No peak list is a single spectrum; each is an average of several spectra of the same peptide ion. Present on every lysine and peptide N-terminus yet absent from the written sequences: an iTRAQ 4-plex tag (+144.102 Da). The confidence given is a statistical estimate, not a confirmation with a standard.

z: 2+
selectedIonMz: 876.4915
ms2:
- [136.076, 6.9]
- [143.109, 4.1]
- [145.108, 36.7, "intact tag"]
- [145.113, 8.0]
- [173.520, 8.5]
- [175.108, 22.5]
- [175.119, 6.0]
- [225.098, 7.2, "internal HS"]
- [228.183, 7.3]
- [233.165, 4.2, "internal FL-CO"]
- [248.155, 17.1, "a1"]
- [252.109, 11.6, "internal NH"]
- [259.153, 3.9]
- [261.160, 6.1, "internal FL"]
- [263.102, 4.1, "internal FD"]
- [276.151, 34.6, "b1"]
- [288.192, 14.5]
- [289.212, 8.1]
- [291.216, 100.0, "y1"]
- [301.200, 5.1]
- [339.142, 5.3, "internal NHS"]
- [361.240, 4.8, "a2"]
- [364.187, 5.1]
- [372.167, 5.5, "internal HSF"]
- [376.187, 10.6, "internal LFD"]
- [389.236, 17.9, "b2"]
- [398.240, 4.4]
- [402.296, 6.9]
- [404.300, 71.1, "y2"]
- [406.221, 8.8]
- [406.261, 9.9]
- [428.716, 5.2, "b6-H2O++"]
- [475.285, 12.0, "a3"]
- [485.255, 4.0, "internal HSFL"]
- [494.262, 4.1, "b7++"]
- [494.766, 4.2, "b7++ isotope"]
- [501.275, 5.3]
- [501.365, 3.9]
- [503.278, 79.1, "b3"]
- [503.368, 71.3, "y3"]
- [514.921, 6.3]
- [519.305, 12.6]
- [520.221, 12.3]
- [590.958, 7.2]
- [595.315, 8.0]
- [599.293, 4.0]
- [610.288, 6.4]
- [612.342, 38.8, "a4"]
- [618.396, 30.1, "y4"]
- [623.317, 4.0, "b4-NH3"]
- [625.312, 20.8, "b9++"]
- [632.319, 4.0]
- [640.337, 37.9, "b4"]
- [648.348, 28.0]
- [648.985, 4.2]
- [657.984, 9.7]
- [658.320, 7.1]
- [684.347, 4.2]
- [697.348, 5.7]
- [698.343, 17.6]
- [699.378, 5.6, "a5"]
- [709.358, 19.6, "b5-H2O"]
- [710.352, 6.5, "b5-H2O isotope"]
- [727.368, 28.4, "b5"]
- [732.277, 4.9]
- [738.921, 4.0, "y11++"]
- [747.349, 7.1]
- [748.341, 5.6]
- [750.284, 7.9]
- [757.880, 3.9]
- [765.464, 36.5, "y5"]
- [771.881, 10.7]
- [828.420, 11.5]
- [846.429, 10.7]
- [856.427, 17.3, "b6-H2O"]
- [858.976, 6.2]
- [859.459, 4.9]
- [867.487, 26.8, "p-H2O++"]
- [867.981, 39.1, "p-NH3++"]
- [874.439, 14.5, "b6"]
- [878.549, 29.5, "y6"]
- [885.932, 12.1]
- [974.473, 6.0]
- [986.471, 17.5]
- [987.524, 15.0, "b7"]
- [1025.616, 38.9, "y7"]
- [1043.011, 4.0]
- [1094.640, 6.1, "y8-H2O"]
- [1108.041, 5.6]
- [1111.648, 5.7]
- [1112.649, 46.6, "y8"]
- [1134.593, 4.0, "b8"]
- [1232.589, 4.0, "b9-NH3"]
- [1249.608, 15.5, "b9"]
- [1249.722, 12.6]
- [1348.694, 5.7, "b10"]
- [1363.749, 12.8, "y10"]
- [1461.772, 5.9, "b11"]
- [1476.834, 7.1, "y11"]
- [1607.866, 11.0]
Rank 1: MLNHSFLFDVLK
Confidence: 0.99
Theoretical neutral mass: 1750.9684 Da
Intensity explained: 71%
Backbone bonds with an ion: 11 of 11
Order not shown by the fragments: none

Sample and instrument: Sample source (organism): Plasmodium falciparum. The experiment used HCD for fragmentation.